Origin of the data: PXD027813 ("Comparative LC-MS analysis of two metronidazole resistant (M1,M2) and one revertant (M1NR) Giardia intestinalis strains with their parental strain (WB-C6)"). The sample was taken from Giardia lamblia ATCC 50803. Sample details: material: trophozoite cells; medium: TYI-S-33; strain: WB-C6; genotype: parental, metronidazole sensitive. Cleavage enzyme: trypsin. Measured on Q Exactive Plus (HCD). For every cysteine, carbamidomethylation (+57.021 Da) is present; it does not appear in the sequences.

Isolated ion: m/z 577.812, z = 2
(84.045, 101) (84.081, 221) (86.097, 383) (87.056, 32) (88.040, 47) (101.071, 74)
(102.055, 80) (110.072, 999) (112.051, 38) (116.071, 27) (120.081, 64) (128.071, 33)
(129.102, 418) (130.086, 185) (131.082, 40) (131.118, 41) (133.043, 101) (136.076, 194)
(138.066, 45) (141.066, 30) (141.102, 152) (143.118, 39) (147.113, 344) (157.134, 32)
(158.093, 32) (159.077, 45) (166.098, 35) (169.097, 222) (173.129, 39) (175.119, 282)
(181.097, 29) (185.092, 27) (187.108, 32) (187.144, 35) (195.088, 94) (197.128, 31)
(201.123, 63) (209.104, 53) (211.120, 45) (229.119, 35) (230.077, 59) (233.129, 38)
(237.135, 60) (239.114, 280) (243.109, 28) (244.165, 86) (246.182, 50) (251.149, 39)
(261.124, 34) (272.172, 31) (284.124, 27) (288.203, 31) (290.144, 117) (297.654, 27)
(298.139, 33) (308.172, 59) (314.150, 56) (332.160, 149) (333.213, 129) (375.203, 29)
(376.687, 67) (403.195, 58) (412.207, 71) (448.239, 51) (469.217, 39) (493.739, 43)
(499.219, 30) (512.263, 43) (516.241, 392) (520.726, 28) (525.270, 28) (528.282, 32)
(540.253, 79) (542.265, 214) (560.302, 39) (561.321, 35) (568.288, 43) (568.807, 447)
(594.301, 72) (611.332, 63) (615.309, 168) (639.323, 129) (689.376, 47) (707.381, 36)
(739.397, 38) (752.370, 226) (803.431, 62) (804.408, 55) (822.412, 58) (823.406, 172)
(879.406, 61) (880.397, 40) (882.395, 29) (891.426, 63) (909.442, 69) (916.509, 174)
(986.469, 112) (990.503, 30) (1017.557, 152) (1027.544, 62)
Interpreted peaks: y1+ (147.113), y2+ (246.182), y3+ (333.213), y4+ (448.239), y5+ (561.321), y6+ (689.376), y7+ (803.431), y8+ (916.509), y9+ (1017.557), b2+ (239.114), b5+ (594.301), b5++ (297.654), b6+ (707.381), b7+ (822.412), b8+ (909.442), y1-H2O+ (129.102), y1-NH3+ (130.086), b7-H2O+ (804.408), b7-NH3++ (403.195), b8-H2O+ (891.426), b9-H2O+ (990.503), a2+ (211.120), p-H2O++ (568.807), imm Q-NH3 (84.045), imm K-NH3 (84.081), imm L/I (86.097), imm N (87.056), imm D (88.040), imm Q (101.071), imm H (110.072)
Peptide call: HTLNQIDSVK, probability 99%
Modifications: none; Calculated monoisotopic mass: 1153.6091 Da; Backbone bonds with an ion: 9 of 9; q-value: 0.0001; Source protein: Alpha-2-HS-glycoprotein (AHSG, P12763); Residues: 58-67; Order taken from the database: none
Likely also present: APYAHVPEDR/2 at m/z 577.78, with b2+ (169.097), y1+ (175.119), y2+ (290.144), b3+ (332.160), y4+ (516.241), b5+ (540.253), y5+ (615.309), b6+ (639.323), y6+ (752.370), y7+ (823.406), y8+ (986.469)